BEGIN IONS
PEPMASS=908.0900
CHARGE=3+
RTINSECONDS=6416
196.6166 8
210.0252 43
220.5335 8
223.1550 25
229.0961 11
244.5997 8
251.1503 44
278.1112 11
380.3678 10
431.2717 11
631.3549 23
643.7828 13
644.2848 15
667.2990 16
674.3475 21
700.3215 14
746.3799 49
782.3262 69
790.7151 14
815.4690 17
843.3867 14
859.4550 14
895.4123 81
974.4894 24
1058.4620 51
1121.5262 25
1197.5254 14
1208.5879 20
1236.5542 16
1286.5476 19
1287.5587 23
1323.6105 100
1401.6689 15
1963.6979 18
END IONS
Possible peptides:
  HLC[Carbamidomethyl]AGGADLYNNLDSFDLDAEAGKR, 0.99
Mods: carbamidomethylation on C3
Elemental formula: C115H176N34O41S
Theoretical neutral mass: 2721.2453 Da
Precursor mass error: +1.1 ppm
Share of listed intensity explained: 74%
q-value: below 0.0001
From protein: Glycogen [starch] synthase (gsy-1, Q9U2D9)
Residues: 230-254
Observed mass: 2721.248 Da
Order not shown by the fragments: H1-L2, C3-A7, S15-F16, A20-E21, A22-R25
Assigned peaks: a2 223.1550, b2 251.1503, int. YN 278.1112, y4 431.2717, y6 631.3549, b12++ 643.7828, b12++ 13C 644.2848, b7 667.2990, b13++ 700.3215, y7 746.3799, b8 782.3262, y8 859.4550, b9 895.4123, y9 974.4894, b10 1058.4620, y11 1208.5879, y23++ 1236.5542, b12 1286.5476, b12 13C 1287.5587, y12 1323.6105

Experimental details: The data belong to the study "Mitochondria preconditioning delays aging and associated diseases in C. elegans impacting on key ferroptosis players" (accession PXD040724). Sample: Caenorhabditis elegans. The study asks whether mild iron depletion, through frataxin silencing or the iron chelator bipyridine, protects C. elegans against hypoxia-, age- and proteotoxicity-induced neuromuscular decline, possibly by counteracting ferroptosis. Proteomics of worm lysates was used to examine the mechanism. Sample details: material: whole worms; extract: tryptic digest of worm lysate. Proteolysis was carried out with trypsin. The mass spectrometer was Q Exactive.